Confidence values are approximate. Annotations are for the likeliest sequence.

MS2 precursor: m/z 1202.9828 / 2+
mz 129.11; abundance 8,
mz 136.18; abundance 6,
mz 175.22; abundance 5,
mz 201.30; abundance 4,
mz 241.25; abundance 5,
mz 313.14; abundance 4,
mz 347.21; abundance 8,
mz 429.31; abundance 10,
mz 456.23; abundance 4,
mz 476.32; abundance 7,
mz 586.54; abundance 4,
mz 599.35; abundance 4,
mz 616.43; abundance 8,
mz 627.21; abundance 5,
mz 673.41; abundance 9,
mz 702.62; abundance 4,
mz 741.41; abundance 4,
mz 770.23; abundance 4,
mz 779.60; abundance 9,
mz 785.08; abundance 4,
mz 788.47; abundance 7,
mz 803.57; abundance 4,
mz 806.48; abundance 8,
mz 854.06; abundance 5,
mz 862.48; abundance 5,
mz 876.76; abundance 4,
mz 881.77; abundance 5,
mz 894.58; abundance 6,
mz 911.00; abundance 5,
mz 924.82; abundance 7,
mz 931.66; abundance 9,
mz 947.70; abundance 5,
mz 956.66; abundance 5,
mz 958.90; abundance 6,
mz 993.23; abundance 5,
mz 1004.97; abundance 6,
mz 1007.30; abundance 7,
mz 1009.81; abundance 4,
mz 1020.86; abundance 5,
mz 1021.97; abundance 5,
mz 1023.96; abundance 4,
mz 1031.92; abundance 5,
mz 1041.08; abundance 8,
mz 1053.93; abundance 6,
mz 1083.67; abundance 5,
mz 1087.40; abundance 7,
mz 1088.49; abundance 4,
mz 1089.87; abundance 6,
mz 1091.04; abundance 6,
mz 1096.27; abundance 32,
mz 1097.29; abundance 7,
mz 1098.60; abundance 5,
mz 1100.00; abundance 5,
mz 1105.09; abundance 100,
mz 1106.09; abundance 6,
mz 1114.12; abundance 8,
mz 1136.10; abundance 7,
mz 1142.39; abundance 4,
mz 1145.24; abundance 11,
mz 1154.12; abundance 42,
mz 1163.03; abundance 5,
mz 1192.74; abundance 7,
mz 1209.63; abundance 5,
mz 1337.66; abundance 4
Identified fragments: y3 (347.21) | y4 (476.32) | y9 (1098.60) | b4 (429.31) | b9 (1105.09) | y1-H2O (129.11) | y6-H3PO4 (673.41) | y7-H3PO4 (788.47) | b6-H3PO4 (627.21) | b7-H3PO4 (741.41) | b9-H3PO4 (1007.30) | b9-H2O (1087.40) | b11-H3PO4 (1209.63) | p-H3PO4^2 (1154.12) | b9 isotope (1106.09)
Best match: KANDES[Phospho]NEHSDVIDS[Phospho]QELSK
How sure: 55%
Alternatives: KANDESNEHS[Phospho]DVIDS[Phospho]QELSK (confidence 35%); KANDES[Phospho]NEHS[Phospho]DVIDSQELSK (confidence 5%)
Localization is not certain.
Source protein: Osteopontin (SPP1, P10451) | Taxon: Homo sapiens | Measured neutral mass: 2403.951 Da

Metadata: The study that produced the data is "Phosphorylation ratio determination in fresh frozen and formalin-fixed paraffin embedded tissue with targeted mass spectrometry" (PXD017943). The specimen is from Homo sapiens. The spectra were recorded on Orbitrap Fusion Lumos. The fragment scans are low resolution (about ±0.5 m/z).